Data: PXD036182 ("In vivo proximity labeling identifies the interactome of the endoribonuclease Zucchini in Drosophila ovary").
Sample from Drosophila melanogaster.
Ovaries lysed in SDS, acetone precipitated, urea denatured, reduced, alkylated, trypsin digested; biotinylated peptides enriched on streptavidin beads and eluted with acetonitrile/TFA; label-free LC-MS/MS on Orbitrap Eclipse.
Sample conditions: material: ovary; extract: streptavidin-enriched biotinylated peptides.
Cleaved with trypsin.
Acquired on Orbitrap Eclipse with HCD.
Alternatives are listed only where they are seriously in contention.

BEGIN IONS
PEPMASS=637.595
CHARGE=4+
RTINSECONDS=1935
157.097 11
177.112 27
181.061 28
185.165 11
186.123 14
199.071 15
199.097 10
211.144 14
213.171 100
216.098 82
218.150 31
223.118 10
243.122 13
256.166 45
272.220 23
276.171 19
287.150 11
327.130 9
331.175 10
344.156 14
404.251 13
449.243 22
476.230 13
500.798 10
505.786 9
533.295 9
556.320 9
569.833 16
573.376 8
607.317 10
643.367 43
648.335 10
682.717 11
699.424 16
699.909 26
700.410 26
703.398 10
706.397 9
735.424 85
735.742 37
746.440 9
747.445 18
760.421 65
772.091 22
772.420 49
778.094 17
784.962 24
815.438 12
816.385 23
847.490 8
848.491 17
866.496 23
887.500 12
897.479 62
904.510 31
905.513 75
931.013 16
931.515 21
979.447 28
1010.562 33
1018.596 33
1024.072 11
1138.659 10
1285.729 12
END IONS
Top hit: SQQSAGKEYVAIFKLHGAVESVAK (near certain, 99%)
Modified residues: none | Molecular formula: C114H183N31O35 | Calculated monoisotopic mass: 2546.3493 Da | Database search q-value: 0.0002 | Observed mass: 2546.351 Da
Peak annotations: {"735.424": "y14++", "216.098": "b2", "760.421": "y8", "897.479": "y9", "643.367": "y12++", "1010.562": "y10", "218.150": "y2", "979.447": "b9", "700.410": "y13++ 13C", "699.909": "y13++", "784.962": "y15++", "816.385": "b8", "866.496": "y16++", "449.243": "y9++", "931.515": "y17++ 13C", "276.171": "internal FK", "778.094": "y22+++", "931.013": "y17++", "569.833": "y11++", "199.071": "b2-NH3", "344.156": "b3", "186.123": "internal GK", "404.251": "y4", "1285.729": "y12", "682.717": "y19+++", "703.398": "y7", "1138.659": "y11", "706.397": "y20+++", "533.295": "y5", "327.130": "b3-NH3", "505.786": "y10++"}